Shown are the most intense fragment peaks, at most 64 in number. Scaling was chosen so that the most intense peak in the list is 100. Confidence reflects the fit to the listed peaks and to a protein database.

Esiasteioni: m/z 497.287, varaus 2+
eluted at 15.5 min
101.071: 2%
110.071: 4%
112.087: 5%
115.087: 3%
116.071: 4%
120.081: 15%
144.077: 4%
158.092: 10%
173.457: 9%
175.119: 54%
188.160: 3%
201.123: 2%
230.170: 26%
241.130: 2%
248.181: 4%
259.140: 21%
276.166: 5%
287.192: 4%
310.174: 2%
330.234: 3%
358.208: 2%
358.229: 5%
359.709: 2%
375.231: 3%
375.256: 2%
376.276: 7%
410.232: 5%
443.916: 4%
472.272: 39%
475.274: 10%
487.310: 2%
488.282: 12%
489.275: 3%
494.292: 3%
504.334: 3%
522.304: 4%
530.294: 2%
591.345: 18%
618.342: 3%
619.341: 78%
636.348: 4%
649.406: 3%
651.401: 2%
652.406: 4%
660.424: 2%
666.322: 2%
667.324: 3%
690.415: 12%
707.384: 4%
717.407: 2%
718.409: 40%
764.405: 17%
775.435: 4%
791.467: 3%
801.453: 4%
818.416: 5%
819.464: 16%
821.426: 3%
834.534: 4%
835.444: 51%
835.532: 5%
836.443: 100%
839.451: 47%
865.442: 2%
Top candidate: (tmt)-GANFVTR, probability 99%
Formula: C41[13C]4H73N12[15N]O12
Calculated monoisotopic mass: 992.5606 Da
Share of listed intensity explained: 54%
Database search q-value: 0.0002
Protein: GDP-mannose 4,6 dehydratase (GMDS, O60547)
Organism: Homo sapiens
Neutral mass: 992.559 Da
Ions assigned:
y1 +R	175.119
y2 +T	276.166
y3 +V	375.231
y4 +F	522.304
y5 +N	636.348
y6 +A	707.384
b1 +(tmt)-G	287.192
b2 +A	358.229
b3 +N	472.272
b4 +F	619.341
b5 +V	718.409
b6 +T	819.464
y1-17	158.092
y2-17	259.140
y3-17	358.208
y5-18	618.342
b6-18	801.453
a2	330.234
a4	591.345
a5	690.415
a6	791.467
p-18^2	488.282
internal VT	201.123
imm. R-17	112.087
imm. F	120.081
cleaved tag	230.170

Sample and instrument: The sample is from Homo sapiens. The proteins were cleaved with trypsin. For these measurements the instrument was Orbitrap Fusion and fragmentation was done by HCD.